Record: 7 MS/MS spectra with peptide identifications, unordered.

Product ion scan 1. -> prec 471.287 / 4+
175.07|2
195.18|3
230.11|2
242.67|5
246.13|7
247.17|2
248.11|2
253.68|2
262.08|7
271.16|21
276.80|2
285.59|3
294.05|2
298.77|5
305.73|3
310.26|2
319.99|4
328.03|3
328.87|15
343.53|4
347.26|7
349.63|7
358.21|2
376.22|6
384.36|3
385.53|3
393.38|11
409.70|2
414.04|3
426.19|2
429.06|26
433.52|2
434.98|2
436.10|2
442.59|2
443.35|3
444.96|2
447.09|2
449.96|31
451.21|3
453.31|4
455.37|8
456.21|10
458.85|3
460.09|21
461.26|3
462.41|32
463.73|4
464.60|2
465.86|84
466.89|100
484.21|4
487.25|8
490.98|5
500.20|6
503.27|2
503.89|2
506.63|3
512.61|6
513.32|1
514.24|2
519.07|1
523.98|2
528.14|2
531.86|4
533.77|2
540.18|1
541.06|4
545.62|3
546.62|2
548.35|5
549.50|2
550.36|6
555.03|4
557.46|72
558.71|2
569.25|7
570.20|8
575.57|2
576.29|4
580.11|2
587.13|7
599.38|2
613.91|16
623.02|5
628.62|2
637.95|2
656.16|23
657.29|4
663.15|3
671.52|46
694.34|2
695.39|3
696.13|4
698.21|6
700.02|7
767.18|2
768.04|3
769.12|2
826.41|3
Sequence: (tmt)-K(tmt)VVITNLN(deam)GHTAR
Confidence in the match: 0.99
Assigned peaks: 246.13 y2 +AR | 347.26 y3 +T | 484.21 y4 +H | 271.16 y5^2 +G | 656.16 y6 +N(deam) | 393.38 b3^2 +(tmt)-K(tmt)VV | 449.96 b4^2 +I | 557.46 b6^2 +TN | 613.91 b7^2 +L | 671.52 b8^2 +N(deam) | 570.20 b12^3 | 328.87 y6^2 or y9^3 | 466.89 p-H2O^4 | 657.29 y6 isotope

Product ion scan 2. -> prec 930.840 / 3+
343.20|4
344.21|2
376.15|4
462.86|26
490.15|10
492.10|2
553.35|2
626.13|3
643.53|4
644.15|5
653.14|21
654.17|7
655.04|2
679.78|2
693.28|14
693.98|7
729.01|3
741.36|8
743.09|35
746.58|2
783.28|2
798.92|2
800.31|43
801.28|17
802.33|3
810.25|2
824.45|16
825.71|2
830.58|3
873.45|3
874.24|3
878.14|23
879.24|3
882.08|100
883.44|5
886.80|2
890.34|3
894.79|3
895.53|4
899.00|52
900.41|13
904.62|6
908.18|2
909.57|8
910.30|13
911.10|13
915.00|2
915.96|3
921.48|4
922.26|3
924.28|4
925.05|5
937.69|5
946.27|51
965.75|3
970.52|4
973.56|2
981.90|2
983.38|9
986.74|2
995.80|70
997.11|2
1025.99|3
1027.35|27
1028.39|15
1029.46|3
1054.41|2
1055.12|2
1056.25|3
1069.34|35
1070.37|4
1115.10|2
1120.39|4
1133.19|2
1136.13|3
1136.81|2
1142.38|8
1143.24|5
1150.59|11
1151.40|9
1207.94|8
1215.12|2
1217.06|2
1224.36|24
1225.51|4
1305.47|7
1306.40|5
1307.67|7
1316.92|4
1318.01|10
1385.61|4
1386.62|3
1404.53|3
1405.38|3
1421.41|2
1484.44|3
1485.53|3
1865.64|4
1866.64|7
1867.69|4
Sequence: (tmt)-LPNRVDGTGFVVYDGAVFYNK(tmt) at M+1
Confidence in the match: 0.99
Assigned peaks: 376.15 y1 +K(tmt) | 490.15 y2 +N | 653.14 y3 +Y | 800.31 y4 +F | 970.52 y6 +AV | 1027.35 y7 +G | 1142.38 y8 +D | 1305.47 y9 +Y | 1404.53 y10 +V | 825.71 y12^2 +FV | 1865.64 y15 +GTG | 1224.36 y20^2 | 343.20 b1 +(tmt)-L | 462.86 b6^2 | 1385.61 b11 | 743.09 b12^2 +V | 824.45 b13^2 +Y | 882.08 b14^2 +D | 910.30 b15^2 +G | 946.27 b16^2 +A | 995.80 b17^2 +V | 1069.34 b18^2 +F | 1150.59 b19^2 +Y | 1207.94 b20^2 +N | 693.28 b11^2 or b4-NH3 | 654.17 y3 isotope | 801.28 y4 isotope | 1028.39 y7 isotope | 1143.24 y8 isotope | 1306.40 y9 isotope | 1386.62 b11 isotope | 1405.38 y10 isotope

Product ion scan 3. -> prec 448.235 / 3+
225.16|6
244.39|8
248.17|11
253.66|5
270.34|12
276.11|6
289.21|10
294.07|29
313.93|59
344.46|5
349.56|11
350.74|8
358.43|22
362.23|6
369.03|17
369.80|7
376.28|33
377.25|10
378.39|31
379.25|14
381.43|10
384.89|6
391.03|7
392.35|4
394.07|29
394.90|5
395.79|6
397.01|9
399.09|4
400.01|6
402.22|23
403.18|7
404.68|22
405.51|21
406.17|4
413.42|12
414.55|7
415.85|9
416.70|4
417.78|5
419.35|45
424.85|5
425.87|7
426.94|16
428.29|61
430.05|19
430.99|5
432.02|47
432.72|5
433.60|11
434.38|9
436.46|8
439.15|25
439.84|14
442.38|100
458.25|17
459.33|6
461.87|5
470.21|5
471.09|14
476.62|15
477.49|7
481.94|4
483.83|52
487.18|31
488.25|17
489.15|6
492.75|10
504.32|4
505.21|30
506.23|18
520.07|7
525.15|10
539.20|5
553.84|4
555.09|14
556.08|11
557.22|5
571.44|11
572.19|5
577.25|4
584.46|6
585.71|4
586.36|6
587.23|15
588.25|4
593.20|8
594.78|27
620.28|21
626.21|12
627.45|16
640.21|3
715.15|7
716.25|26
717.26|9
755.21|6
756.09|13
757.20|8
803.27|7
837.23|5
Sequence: (tmt)-LDEESHINR at M+1
Confidence in the match: 0.90
Assigned peaks: 289.21 y2 +NR | 402.22 y3 +I | 539.20 y4 +H | 270.34 y4^2 | 626.21 y5 +S | 313.93 y5^2 | 755.21 y6 +E | 378.39 y6^2 | 458.25 b2 +(tmt)-LD | 587.23 b3 +E | 716.25 b4 +E | 803.27 b5 +S | 403.18 y3 isotope | 459.33 b2 isotope | 588.25 b3 isotope | 717.26 b4 isotope

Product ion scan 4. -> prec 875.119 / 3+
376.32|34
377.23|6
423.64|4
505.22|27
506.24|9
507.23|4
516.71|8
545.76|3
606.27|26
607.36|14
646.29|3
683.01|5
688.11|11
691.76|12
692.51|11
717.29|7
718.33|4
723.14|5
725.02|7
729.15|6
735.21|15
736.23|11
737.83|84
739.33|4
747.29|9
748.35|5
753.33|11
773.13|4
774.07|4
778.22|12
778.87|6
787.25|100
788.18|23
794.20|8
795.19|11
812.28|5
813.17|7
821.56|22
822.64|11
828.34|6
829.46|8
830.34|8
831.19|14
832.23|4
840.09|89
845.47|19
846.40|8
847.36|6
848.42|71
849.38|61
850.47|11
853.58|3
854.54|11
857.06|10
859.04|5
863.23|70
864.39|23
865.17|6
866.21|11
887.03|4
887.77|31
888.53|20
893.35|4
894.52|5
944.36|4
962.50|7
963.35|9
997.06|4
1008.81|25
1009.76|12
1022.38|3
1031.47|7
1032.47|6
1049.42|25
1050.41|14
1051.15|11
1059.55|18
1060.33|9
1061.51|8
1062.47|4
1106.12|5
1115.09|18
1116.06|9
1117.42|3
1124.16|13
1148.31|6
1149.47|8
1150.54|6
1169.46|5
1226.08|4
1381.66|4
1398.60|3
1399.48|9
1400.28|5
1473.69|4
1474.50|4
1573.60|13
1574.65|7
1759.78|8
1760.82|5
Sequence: (tmt)-VESTTTPDGPC(cam)VVSVQETEK(tmt) at M+2
Confidence in the match: 0.90
Alternatives: (tmt)-VESTTTPDGPC(cam)VVSVQ(deam)ETEK(tmt) at M+1 [0.10]
The 1 Da shift has two readings: isotope or deamidation.
Assigned peaks for the first candidate: 376.32 y1 +K(tmt) | 505.22 y2 +E | 606.27 y3 +T | 735.21 y4 +E | 863.23 y5 +Q | 962.50 y6 +V | 1049.42 y7 +S | 753.33 y11^2 | 887.77 y14^2 +PDG | 646.29 b4 | 747.29 b5 +T | 848.42 b6 +T | 1117.42 b9 +PDG | 688.11 b11^2 +PC(cam) | 1473.69 b12 +V | 737.83 b12^2 | 787.25 b13^2 +V | 1008.81 b17^2 | 717.29 y4-H2O | 845.47 y5-H2O | 1031.47 y7-H2O | 821.56 b14-H2O^2 | 377.23 y1 isotope | 506.24 y2 isotope | 748.35 b5 isotope | 846.40 y5-H2O isotope | 864.39 y5 isotope | 1050.41 y7 isotope | 1474.50 b12 isotope

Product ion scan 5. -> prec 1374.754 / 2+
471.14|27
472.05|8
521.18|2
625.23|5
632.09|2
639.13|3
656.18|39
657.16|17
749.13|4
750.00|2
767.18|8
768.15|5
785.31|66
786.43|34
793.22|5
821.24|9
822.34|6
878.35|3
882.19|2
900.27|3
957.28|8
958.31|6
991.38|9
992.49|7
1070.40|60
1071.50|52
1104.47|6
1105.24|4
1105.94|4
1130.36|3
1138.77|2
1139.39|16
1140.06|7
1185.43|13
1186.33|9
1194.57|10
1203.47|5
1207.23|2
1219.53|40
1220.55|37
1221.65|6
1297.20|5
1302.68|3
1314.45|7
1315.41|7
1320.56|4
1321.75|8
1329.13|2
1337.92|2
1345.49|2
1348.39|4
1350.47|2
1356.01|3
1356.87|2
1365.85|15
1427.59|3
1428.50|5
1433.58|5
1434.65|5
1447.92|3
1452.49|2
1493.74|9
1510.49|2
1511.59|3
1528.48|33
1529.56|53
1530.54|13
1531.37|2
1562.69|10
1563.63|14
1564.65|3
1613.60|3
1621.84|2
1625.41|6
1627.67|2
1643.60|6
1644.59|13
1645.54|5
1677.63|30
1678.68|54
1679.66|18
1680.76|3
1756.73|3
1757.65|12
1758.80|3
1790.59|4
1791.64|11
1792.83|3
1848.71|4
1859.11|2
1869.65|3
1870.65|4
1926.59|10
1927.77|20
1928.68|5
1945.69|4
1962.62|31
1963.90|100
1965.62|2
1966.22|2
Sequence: (tmt)-LQPGPVGLLDTIEDLGDEPALSLR at M+1
Confidence in the match: 0.99
Assigned peaks: 656.18 y6 | 785.31 y7 +E | 900.27 y8 +D | 957.28 y9 +G | 1070.40 y10 +L | 1185.43 y11 +D | 1314.45 y12 +E | 1427.59 y13 +I | 1528.48 y14 +T | 1643.60 y15 +D | 1756.73 y16 +L | 1139.39 y22^2 | 471.14 b2 +(tmt)-LQ | 625.23 b4 +PG | 821.24 b6 +PV | 878.35 b7 +G | 991.38 b8 +L | 1104.47 b9 +L | 1219.53 b10 +D | 1320.56 b11 +T | 1433.58 b12 +I | 1562.69 b13 +E | 1677.63 b14 +D | 639.13 y6-NH3 | 767.18 y7-H2O | 1511.59 y14-NH3 | 1302.68 b11-H2O | 1365.85 p-NH3^2 | 472.05 b2 isotope | 657.16 y6 isotope | 768.15 y7-H2O isotope | 786.43 y7 isotope | 958.31 y9 isotope | 992.49 b8 isotope | 1186.33 y11 isotope | 1220.55 b10 isotope | 1315.41 y12 isotope

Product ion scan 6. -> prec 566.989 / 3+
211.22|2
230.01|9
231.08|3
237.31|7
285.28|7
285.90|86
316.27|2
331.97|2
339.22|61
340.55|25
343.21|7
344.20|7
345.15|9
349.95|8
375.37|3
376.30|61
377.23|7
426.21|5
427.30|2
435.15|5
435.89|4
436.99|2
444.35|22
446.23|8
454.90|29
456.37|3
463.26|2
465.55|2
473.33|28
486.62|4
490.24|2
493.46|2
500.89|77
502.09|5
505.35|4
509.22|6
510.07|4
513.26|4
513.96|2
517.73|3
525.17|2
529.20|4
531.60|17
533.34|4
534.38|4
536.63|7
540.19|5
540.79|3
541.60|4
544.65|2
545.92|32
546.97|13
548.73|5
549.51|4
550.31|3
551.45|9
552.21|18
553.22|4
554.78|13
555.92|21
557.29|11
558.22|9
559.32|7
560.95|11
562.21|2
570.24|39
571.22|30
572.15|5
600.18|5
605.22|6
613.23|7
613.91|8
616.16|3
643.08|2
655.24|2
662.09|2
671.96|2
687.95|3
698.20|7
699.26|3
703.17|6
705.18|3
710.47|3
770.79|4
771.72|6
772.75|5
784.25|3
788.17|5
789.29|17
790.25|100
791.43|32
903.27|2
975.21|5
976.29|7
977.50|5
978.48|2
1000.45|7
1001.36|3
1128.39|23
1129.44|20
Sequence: (tmt)-DPSSSSPLQPPK(tmt) at M+1
Confidence in the match: 0.99
Assigned peaks: 376.30 y1 +K(tmt) | 473.33 y2 +P | 570.24 y3 +P | 285.90 y3^2 | 349.95 y4^2 +Q | 454.90 y6^2 +PL | 345.15 b1 +(tmt)-D | 529.20 b3 +PS | 616.16 b4 +S | 703.17 b5 +S | 790.25 b6 +S | 444.35 b7^2 +P | 1000.45 b8 +L | 500.89 b8^2 | 1128.39 b9 +Q | 552.21 y3-H2O | 555.92 b9-H2O^2 | 560.95 p-H2O^3 | 377.23 y1 isotope | 553.22 y3-H2O isotope | 791.43 b6 isotope | 1001.36 b8 isotope | 1129.44 b9 isotope

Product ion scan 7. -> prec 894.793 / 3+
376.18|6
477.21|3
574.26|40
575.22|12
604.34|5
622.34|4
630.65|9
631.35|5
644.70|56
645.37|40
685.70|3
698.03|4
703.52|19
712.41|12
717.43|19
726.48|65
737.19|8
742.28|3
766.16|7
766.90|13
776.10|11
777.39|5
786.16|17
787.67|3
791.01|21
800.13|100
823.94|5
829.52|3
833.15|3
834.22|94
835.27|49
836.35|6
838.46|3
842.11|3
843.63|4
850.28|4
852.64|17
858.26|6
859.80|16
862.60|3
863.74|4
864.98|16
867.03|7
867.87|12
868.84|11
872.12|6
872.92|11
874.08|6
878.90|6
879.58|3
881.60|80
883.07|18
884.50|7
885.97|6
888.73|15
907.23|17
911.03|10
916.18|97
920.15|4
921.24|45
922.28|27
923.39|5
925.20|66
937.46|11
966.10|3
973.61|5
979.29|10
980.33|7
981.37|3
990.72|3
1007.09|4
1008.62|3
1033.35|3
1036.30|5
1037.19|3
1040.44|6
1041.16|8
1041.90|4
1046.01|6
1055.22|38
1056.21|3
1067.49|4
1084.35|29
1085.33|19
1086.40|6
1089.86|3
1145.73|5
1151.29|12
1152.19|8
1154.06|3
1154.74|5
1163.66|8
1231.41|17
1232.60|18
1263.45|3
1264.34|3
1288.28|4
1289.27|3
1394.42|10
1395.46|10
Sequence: (tmt)-QFVVFEGN(deam)HYFYSPYPTK(tmt)
Confidence in the match: 0.98
Assigned peaks: 376.18 y1 +K(tmt) | 574.26 y3 +PT | 737.19 y4 +Y | 834.22 y5 +P | 921.24 y6 +S | 1084.35 y7 +Y | 1231.41 y8 +F | 1394.42 y9 +Y | 766.16 y10^2 +H | 823.94 y11^2 +N(deam) | 852.64 y12^2 +G | 604.34 b3 +(tmt)-QFV | 850.28 b5 +VF | 979.29 b6 +E | 1036.30 b7 +G | 1151.29 b8 +N(deam) | 644.70 b9^2 +H | 726.48 b10^2 +Y | 800.13 b11^2 +F | 881.60 b12^2 +Y | 925.20 b13^2 +S | 1055.22 b15^2 +PY | 717.43 b10-H2O^2 | 888.73 p-H2O^3 | 575.22 y3 isotope | 835.27 y5 isotope | 922.28 y6 isotope | 980.33 b6 isotope | 1037.19 b7 isotope | 1085.33 y7 isotope | 1152.19 b8 isotope | 1395.46 y9 isotope

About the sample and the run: The sample analysed here came from Mus musculus. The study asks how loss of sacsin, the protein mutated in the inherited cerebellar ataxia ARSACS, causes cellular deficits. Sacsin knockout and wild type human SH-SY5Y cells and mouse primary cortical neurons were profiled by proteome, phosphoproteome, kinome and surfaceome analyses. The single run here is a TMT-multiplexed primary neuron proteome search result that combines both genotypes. Proteolytic enzyme: trypsin. Peptide fragmentation: CID. Low-resolution MS/MS; allow 0.5 m/z on fragment masses.